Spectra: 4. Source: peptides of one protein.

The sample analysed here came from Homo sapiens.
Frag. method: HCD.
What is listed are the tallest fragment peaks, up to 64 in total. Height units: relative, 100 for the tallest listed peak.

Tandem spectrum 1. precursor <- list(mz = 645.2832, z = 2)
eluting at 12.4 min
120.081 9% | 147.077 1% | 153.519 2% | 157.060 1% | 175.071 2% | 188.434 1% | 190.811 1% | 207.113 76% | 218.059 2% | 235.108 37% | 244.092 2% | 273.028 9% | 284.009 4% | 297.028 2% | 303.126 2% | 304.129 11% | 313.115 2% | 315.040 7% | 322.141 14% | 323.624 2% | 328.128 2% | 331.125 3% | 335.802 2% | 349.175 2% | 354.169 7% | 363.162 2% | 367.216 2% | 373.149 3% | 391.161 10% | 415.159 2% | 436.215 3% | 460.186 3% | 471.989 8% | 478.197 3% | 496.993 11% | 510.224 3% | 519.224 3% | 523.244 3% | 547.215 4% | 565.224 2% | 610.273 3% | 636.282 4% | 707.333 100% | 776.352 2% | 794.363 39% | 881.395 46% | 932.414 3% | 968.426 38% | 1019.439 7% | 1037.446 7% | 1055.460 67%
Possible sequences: {"SFSSSSPSSSSSR": "99%"}
Matched peaks: 707.33 (y7); 207.11 (a2); 1055.46 (y11); 881.40 (y9); 794.36 (y8); 968.43 (y10); 235.11 (b2); 322.14 (b3); 304.13 (b3-18); 391.16 (b4-18); 120.08 (imm. F); 1037.45 (y11-18); 354.17 (y7^2); 636.28 (precursor-18^2); 519.22 (y11-18^2); 436.22 (y4); 523.24 (y5); 610.27 (y6); 478.20 (b5-18); 175.07 (int(SS)); 565.22 (b6-18); 776.35 (y8-18); 157.06 (int(SS-18)); 147.08 (int(SS-28))

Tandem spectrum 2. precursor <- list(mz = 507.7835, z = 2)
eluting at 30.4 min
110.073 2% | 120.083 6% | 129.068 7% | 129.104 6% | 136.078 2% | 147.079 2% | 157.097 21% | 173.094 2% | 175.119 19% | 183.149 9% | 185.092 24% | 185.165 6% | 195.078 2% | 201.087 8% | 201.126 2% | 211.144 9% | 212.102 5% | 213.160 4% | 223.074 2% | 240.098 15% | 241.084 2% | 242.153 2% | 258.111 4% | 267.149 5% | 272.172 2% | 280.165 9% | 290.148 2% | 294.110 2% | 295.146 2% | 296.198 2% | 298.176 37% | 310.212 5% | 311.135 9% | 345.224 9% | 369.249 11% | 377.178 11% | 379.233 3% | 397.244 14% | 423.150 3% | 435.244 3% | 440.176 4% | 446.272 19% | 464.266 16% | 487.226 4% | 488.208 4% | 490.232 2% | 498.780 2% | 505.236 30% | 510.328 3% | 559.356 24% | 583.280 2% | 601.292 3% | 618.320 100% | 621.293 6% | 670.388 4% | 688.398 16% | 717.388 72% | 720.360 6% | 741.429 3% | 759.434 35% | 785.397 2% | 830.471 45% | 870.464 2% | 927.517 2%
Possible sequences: {"SPLVLQSDR": "99%"}
Matched peaks: 618.32 (y5); 717.39 (y6); 830.47 (y7); 298.18 (b3); 505.24 (y4); 185.09 (b2); 157.10 (a2); 175.12 (y1); 464.27 (y8^2); 397.24 (b4); 377.18 (y3); 369.25 (a4); 211.14 (int(PL)); 280.17 (b3-18); 183.15 (int(PL-28)); 185.17 (int(LV-28)); 310.21 (int(PLV)); 213.16 (int(LV)); 487.23 (y4-18); 488.21 (y4-17); 601.29 (y5-17); 379.23 (b4-18); 510.33 (b5); 927.52 (y8); 290.15 (y2); 498.78 (precursor-18^2)

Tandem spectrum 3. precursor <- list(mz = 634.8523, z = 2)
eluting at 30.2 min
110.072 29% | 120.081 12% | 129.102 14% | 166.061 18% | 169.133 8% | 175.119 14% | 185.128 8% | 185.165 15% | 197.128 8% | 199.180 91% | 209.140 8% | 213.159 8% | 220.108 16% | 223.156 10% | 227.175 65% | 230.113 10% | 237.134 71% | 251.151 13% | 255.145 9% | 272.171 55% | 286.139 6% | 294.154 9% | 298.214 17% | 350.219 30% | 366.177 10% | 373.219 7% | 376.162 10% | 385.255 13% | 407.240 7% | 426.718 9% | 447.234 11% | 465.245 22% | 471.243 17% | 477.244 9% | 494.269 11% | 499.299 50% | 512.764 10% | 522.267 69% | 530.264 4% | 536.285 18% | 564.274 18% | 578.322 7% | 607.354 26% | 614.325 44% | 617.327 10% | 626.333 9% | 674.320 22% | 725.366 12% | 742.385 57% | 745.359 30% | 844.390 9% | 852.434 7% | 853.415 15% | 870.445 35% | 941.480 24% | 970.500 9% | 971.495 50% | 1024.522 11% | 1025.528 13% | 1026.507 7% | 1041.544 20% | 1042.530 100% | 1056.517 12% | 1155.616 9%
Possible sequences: {"ILATQQN(deam)NLPR": "95%"}
Matched peaks: 1042.53 (y9); 199.18 (a2); 227.18 (b2); 742.39 (y6); 272.17 (y2); 499.30 (y4); 971.50 (y8); 614.33 (y5); 870.45 (y7); 298.21 (b3); 853.42 (y7-17); 175.12 (y1); 1025.53 (y9-18 13C); 385.26 (y3); 725.37 (y6-17); 1024.52 (y9-18); 512.76 (y9-18^2); 230.11 (int(TQ)); 477.24 (y8-18^2); 626.33 (precursor-17^2); 255.15 (y2-17); 1155.62 (y10); 185.13 (int(LA))

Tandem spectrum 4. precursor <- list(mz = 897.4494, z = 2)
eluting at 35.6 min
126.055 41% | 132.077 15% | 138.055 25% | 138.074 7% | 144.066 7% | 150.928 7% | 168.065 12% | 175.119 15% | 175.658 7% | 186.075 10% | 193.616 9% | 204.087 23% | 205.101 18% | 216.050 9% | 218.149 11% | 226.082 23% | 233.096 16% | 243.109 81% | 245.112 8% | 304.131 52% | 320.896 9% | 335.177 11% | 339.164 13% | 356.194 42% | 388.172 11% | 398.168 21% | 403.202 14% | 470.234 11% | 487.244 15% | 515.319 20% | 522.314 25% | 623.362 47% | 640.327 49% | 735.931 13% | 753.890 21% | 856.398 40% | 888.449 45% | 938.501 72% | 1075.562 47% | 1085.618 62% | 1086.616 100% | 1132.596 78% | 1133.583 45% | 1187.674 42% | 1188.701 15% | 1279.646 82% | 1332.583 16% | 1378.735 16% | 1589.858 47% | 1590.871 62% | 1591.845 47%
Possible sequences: {"GTEGAVFGHSVETPHIR": "99%"}
Matched peaks: 1279.65 (y11); 1132.60 (y10); 938.50 (y8); 640.33 (y11^2); 1075.56 (y9); 623.36 (y5); 888.45 (precursor-18^2); 856.40 (b9); 522.31 (y4); 398.17 (b5-18); 753.89 (y14^2); 1378.74 (y12); 175.12 (y1)

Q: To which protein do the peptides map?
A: Zeta-sarcoglycan (SGCZ, Q96LD1).

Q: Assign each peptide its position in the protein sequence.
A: ILATQQNNLPR (7-17), SPLVLQSDR (101-109), GTEGAVFGHSVETPHIR (170-186), SFSSSSPSSSSSR (252-264).

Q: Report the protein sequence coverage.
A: Residue count: 50 covered of 299 total (17%).